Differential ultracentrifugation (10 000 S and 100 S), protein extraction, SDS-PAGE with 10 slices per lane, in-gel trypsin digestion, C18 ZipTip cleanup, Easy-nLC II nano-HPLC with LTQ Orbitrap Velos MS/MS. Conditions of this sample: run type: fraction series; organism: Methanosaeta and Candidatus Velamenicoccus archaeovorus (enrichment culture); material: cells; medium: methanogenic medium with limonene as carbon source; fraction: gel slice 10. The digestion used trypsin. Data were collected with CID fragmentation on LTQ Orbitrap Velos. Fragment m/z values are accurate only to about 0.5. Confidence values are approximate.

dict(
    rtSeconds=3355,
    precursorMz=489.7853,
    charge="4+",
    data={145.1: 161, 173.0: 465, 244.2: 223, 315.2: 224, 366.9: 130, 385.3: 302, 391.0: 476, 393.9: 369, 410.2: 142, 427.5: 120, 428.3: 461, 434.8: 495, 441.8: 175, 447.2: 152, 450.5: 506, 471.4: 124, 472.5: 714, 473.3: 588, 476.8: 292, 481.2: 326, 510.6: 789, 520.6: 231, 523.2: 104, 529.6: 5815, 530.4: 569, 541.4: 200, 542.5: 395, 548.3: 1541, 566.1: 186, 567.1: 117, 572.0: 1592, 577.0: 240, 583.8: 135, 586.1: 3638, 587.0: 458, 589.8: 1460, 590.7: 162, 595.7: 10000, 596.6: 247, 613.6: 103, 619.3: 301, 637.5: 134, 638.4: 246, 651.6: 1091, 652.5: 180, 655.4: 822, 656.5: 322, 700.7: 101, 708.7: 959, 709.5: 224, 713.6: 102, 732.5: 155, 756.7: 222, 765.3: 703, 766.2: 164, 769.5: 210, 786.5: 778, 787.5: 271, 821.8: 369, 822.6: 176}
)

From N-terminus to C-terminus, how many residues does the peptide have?
Peptide length = 18 residues.

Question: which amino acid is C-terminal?
It is lysine (K).

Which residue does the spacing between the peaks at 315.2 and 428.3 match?
The spacing comes out at 113.1. That corresponds to leucine or isoleucine (L/I), residue mass 113.1.

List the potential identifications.
TAAAILNMLSEKPEVLKK
ID confidence: 99%

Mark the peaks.
y16^3 595.7, y9^2 529.6, y10^2 586.1, y15^3 572.0, y14^3 548.3, y16-H2O^3 or y16-NH3^3 589.8, y11^2 651.6, y12^2 708.7, b7 655.4, b8 786.5, y13^2 765.3, b9^2 450.5, b2 173.0, b5 428.3, b7 13C 656.5, b8 13C 787.5, b7-NH3 638.4, b4 315.2, b3 244.2, b8-NH3 769.5, b6 541.4

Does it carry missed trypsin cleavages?
After K17; 1 in total.

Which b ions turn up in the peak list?
b2, b3, b4, b5, b6, b7, b8 and b9.

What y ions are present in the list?
y9, y10, y11, y12, y13, y14, y15 and y16.